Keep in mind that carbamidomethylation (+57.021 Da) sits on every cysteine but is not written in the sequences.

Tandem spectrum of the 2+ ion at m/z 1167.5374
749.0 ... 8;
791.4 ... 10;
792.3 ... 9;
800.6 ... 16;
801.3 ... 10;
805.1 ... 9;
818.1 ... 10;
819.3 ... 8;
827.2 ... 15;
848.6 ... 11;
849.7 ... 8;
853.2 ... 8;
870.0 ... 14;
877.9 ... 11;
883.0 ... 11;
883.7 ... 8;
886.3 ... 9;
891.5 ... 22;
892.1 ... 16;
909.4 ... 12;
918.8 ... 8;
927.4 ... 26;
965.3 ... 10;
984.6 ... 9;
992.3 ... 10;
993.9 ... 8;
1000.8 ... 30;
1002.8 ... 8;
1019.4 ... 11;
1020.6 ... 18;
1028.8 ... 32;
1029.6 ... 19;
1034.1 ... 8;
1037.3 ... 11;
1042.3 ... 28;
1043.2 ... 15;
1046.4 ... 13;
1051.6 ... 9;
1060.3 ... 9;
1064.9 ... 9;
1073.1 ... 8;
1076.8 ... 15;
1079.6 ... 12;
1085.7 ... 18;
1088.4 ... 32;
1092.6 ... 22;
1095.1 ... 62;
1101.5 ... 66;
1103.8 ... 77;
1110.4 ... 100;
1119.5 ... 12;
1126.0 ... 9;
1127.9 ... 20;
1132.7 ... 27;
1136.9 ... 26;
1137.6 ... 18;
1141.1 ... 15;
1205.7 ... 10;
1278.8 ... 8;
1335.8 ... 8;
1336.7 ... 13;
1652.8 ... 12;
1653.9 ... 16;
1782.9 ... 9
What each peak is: no assignments
Interpretation: unidentified
Precursor neutral mass: 2333.060 Da

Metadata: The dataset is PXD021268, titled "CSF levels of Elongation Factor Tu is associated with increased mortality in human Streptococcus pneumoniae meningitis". Material from Homo sapiens was analysed. Experimental condition: material: cerebrospinal fluid; clinical group: pneumococcal meningitis; time: hospital admission, before antibiotics. The digestion used trypsin. Tandem mass spectra were obtained on LTQ Orbitrap by means of CID fragmentation. Low-resolution MS/MS; allow 0.5 m/z on fragment masses.